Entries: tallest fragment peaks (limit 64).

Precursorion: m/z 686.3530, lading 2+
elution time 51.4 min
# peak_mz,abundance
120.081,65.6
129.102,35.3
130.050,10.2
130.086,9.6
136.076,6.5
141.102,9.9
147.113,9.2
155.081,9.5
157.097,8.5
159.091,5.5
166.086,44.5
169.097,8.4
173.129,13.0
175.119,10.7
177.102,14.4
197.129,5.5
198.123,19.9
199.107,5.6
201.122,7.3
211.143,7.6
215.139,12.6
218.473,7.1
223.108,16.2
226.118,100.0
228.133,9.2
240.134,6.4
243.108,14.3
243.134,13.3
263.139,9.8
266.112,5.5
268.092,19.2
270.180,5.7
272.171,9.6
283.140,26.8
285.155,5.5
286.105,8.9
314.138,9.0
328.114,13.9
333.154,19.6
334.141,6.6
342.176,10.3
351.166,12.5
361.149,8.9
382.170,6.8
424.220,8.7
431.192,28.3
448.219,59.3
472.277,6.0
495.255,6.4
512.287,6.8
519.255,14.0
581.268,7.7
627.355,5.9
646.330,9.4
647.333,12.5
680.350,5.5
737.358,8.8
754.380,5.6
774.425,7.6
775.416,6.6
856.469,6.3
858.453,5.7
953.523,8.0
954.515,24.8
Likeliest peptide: GVLGNANQVAPQGF
Confidence: 99%
Mods: none
Elemental formula: C60H94N18O19
Explained intensity: 45%
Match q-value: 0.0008
Annotated peaks: 120.081 (imm F), 129.102 (a2), 157.097 (b2), 166.086 (y1), 223.108 (y2), 243.108 (GNA internal), 270.180 (b3), 283.140 (PQG internal), 285.155 (LGN internal), 333.154 (y3-18), 334.141 (y3-17), 342.176 (NQV internal), 351.166 (y3), 424.220 (b5-17), 431.192 (y4-17), 448.219 (y4), 495.255 (b6-17), 512.287 (b6), 519.255 (y5), 737.358 (b8-17), 754.380 (b8)

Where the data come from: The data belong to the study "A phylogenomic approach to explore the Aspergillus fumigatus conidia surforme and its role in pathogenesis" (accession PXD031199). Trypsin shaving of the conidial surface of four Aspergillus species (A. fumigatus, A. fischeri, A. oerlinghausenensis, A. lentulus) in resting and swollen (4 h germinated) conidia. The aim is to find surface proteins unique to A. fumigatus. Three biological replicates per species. Recorded for this sample: material: conidial surface peptides (trypsin shaving); medium: potato dextrose agar. The proteins had been digested by trypsin. Measured on Q Exactive HF.